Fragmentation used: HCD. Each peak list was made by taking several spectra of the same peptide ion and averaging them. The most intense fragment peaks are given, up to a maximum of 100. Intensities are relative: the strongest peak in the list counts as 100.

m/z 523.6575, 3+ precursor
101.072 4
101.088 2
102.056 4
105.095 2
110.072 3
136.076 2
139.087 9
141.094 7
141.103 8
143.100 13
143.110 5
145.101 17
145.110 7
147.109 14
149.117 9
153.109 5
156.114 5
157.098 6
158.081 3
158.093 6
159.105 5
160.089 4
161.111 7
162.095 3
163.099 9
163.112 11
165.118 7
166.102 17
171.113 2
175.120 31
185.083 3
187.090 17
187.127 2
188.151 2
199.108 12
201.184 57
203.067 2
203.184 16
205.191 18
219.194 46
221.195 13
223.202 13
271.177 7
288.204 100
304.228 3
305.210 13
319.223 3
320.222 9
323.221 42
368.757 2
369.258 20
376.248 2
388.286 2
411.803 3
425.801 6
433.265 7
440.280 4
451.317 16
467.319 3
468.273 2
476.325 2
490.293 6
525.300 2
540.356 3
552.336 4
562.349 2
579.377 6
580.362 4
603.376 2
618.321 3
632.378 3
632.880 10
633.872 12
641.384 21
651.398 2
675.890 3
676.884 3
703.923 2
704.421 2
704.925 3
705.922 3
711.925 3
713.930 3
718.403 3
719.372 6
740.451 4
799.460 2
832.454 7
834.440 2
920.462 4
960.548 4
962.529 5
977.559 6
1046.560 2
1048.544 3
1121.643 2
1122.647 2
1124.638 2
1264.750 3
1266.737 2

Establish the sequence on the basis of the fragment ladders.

The precursor at m/z 523.6575 with charge 3+ has a neutral mass of 1567.951 Da.

y series, C-terminal residue first, counted from water plus a proton (19.018):
y1 175.120: +156.102 = R
y2 288.204: +113.084 = L/I
y(n) 618.321: +330.117 = unidentified residues
y(n) 719.372: +101.051 = T
y(n) 832.454: +113.082 = L/I
Remaining mass between the last y ion and MH+: 736.50 = K(+304.21) with the terminal +304.21

Combined: (+304.21)-K(+304.21)LT[330.117]LR. These steps give only the mass of each gap. Mass does not tell L from I, so L stands for either.

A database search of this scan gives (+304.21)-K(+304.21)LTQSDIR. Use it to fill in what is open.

The gap of 330.117 is QSD, calculated 330.118.
The whole peptide comes to 1567.951 Da, against 1567.951 measured.

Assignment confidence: very high, 99%
Interpreted peaks: 288.204 -> y2 | 175.120 -> y1 | 641.384 -> b6^2+ | 369.258 -> b1^2+ | 305.210 -> whole tag | 632.880 -> b6-NH3^2+ | 832.454 -> y7 | 271.177 -> y2-NH3 | 158.093 -> y1-NH3 | 425.801 -> b2^2+ | 719.372 -> y6 | 101.072 -> Q immonium | 540.356 -> b4^2+ | 618.321 -> y5 | 632.378 -> b6-H2O^2+ | 467.319 -> b3-H2O^2+ | 1264.750 -> b6-NH3 | 476.325 -> b3^2+